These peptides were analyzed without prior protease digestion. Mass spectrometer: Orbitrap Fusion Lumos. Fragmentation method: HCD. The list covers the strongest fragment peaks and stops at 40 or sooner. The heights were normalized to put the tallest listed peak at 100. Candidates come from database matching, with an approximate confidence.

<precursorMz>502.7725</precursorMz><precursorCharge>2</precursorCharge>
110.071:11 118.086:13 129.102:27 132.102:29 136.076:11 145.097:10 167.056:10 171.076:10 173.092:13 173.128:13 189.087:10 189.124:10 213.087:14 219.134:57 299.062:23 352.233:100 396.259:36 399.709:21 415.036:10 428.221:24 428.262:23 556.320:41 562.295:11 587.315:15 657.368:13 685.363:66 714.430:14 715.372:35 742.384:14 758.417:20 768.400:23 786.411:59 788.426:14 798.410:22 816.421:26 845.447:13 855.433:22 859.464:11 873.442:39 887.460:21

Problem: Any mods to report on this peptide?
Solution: The answer is no.

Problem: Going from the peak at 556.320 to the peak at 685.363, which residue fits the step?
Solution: Gap of 129.043 observed, consistent with residue mass 129.043 for glutamate (E).

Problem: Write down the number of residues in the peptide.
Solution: 9 amino acid residues.

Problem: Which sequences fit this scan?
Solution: TRAVQETSL
Est. probability: 0.99

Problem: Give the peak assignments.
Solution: y(1) +L 132.102, y(2) +S 219.134, b(4) 428.262, b(5) +Q 556.320, b(6) +E 685.363, b(7) +T 786.411, b(8) +S 873.442, b(7)-H2O 768.400, b(8)-H2O 855.433, b(8)-H2O²⁺ 428.221, a(6) 657.368, a(7) 758.417, a(8) 845.447, int(TS-H2O) 171.076, int(TS) 189.087

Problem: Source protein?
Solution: Hydroxymethylglutaryl-CoA synthase, mitochondrial (HMGCS2, P54868), residues 15 to 23.

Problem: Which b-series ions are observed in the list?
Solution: b4, b5, b6, b7 and b8.